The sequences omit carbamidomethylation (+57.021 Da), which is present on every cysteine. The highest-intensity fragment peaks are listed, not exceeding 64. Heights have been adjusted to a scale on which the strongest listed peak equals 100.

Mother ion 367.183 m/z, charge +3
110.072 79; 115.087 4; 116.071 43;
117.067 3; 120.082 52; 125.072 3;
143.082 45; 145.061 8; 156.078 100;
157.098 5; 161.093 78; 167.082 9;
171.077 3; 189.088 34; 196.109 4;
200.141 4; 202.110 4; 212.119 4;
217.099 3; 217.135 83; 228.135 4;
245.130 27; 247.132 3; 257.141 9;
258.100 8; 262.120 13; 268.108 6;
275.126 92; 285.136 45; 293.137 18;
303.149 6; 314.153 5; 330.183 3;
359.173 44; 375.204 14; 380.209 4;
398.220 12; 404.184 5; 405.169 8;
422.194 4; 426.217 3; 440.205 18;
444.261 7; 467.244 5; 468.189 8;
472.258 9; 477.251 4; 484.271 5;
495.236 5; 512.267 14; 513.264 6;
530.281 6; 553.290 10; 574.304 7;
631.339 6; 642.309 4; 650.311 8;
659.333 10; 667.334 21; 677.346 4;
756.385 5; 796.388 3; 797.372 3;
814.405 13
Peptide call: TSPFNLFHH, 0.99
Modified residues: none
Elemental formula: C52H70N14O13
Calculated monoisotopic mass: 1098.5247 Da
Explained intensity: 75%
Protein: Retinoid isomerohydrolase (RPE65, Q16518)
Residues: 306-314
Protein's organism: Homo sapiens
Order not fixed by the main ion series: T1-S2
Matched peaks: 110.072: imm. H, 120.082: imm. F, 156.078: y1, 161.093: a2, 171.077: b2-H2O, 189.088: b2, 200.141: int(NL-CO), 217.135: int(PF-CO), 228.135: int(NL), 245.130: int(PF), 257.141: int(FH-CO), 262.120: int(FN), 275.126: y2-H2O, 285.136: int(FH), 293.137: y2, 359.173: int(PFN), 375.204: int(FNL), 398.220: int(LFH), 422.194: y3-H2O, 440.205: y3, 472.258: int(PFNL), 512.267: int(NLFH), 553.290: y4, 650.311: y5-NH3, 667.334: y5, 756.385: int(PFNLFH), 797.372: y6-NH3, 814.405: y6

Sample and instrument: The sample material stems from Homo sapiens. Method used for fragmentation: HCD.